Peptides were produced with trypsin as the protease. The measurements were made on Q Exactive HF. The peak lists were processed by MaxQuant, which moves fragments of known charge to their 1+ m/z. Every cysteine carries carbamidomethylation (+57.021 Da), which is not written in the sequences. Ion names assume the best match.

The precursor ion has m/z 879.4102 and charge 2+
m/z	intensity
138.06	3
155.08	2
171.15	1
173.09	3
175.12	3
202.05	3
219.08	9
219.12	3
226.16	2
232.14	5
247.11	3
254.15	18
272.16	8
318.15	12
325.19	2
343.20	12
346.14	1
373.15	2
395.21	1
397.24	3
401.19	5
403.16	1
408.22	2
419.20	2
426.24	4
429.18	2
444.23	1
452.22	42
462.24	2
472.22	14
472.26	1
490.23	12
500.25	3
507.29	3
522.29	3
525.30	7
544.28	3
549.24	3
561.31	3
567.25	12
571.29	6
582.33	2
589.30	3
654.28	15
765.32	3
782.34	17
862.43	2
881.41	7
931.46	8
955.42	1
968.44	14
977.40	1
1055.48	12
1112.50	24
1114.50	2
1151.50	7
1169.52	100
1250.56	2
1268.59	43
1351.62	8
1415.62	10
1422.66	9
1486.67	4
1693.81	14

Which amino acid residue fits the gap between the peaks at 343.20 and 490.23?
Gap of 147.03 observed, consistent with residue mass 147.04 for methionine (M) with oxidation.

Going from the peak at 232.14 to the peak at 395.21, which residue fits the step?
It works out to 163.07, which fits tyrosine (Y) (residue mass 163.06).

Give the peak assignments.
1169.52 (y12) | 1268.59 (y13) | 452.22 (y4) | 1112.50 (y11) | 254.15 (b3-18) | 782.34 (y7) | 654.28 (y6) | 968.44 (y9) | 472.22 (b5-18) | 343.20 (b4) | 567.25 (y5) | 490.23 (b5) | 318.15 (internal-VAM(ox)) | 1055.48 (y10) | 1415.62 (y14) | 219.08 (internal-AM(ox)) | 1422.66 (y15-64) | 272.16 (b3) | 1351.62 (y14-64) | 881.41 (y8) | 1151.50 (y12-18) | 525.30 (b6-64) | 571.29 (b6-18) | 232.14 (y2) | 1486.67 (y15) | 426.24 (b5-64) | 173.09 (b2) | 247.11 (internal-M(ox)V) | 219.12 (internal-M(ox)V-28) | 175.12 (y1) | 561.31 (a6) | 765.32 (y7-17) | 589.30 (b6) | 155.08 (b2-18) | 419.20 (internal-TVAM(ox)) | 325.19 (b4-18) | 462.24 (a5) | 582.33 (b7-64) | 395.21 (y3)

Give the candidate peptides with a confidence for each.
1. ATVAM(ox)VGGSSVQSN(deam)GYGR [0.99]

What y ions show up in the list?
y1, y2, y3, y4, y5, y6, y7, y8, y9, y10, y11, y12, y13, y14 and y15.

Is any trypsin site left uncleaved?
No.